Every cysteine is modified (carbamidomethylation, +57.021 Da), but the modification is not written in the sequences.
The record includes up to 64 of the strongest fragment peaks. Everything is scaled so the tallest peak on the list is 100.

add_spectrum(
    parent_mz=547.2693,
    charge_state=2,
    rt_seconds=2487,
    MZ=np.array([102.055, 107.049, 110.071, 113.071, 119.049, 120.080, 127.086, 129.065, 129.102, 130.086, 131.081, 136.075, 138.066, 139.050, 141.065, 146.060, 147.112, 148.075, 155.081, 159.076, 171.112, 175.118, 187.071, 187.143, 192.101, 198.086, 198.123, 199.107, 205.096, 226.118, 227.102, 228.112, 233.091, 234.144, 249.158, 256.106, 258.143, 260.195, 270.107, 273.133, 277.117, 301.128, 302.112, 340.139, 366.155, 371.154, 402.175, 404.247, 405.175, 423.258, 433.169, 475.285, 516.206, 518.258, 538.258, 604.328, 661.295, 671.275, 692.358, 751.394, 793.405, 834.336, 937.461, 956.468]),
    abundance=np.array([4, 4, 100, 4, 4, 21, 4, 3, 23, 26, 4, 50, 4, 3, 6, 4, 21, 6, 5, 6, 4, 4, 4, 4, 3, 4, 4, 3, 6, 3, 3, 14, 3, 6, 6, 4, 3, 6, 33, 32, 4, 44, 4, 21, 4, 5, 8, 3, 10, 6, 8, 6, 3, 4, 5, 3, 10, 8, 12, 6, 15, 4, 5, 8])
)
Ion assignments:
y1 +K: 147.112
y2 +L: 260.195
y3 +Y: 423.258
y6 +PGD: 692.358
y7 +T: 793.405
y8 +Y: 956.468
b2 +HY: 301.128
b3 +T: 402.175
b6 +PGD: 671.275
b7 +Y: 834.336
y1-H2O: 129.102
y1-NH3: 130.086
a2: 273.133
precursor-H2O^2: 538.258
int(PG-CO): 127.086
int(PG): 155.081
int(TP-CO): 171.112
int(TP): 199.107
int(PGD): 270.107
int(TPGD): 371.154
int(PGDY): 433.169
imm. H: 110.071
imm. Y: 136.075
Interpretation: HYTPGDYLK
Posterior probability: 99%
PTMs: none
Monoisotopic mass: 1092.5240 Da
Error: +0.0 ppm
Share of listed intensity explained: 66%
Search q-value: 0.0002

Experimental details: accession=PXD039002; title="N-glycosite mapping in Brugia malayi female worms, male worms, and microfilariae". Organism of origin: Brugia malayi. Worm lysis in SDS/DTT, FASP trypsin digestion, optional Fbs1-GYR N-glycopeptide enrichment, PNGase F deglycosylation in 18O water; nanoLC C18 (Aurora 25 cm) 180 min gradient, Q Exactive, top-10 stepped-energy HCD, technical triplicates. Conditions of this sample: material: microfilariae; time: microfilariae; treatment: PNGase F deglycosylation in 18O water; extract: total tryptic peptides (no enrichment). Proteolysis was carried out with trypsin. Mass spectrometer: Q Exactive. Fragmentation method: HCD.